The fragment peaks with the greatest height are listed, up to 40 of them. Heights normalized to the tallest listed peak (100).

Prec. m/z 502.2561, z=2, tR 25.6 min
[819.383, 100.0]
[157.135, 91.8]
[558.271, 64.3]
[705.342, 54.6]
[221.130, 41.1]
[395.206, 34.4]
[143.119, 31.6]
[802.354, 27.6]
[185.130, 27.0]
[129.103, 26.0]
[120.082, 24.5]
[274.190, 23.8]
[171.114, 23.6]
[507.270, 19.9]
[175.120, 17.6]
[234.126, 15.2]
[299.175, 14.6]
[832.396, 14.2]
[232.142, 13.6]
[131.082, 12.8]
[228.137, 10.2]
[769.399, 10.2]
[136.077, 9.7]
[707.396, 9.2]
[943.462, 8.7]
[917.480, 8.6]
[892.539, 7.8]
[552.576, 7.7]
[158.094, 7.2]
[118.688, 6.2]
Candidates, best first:
  ALNFYYGR | secure, 99%
PTMs: none
Molecular formula: C48H66N12O12
Theoretical neutral mass: 1002.4923 Da
Precursor error: +5.3 ppm
Share of listed intensity explained: 65%
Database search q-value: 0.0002
Protein match: Phosphate ABC transporter ATP-binding protein (C3Y92_19100, A0A4V0YRB6)
Protein positions: 11-18
Precursor neutral mass: 1002.498 Da
Residues whose order the peaks leave open: A1-L2
Peaks accounted for:
175.120,y1 +R
232.142,y2 +G
395.206,y3 +Y
558.271,y4 +Y
705.342,y5 +F
819.383,y6 +N
185.130,b2 +AL
299.175,b3 +N
158.094,y1-NH3
802.354,y6-NH3
157.135,a2
228.137,internal-LN
120.082,immonium F
136.077,immonium Y

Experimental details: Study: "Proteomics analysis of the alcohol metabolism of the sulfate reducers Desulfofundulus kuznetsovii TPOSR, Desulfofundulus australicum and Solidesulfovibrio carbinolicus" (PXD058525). Recorded for this sample: material: cells; genotype: wild type; treatment: electron donor: ethanol; dose: 20 mM; medium: sulfate basal medium with cobalt and vitamin B12; time: mid-exponential phase. Enzymatic digestion was performed using trypsin. MS/MS on Orbitrap Exploris 480, fragmentation by HCD.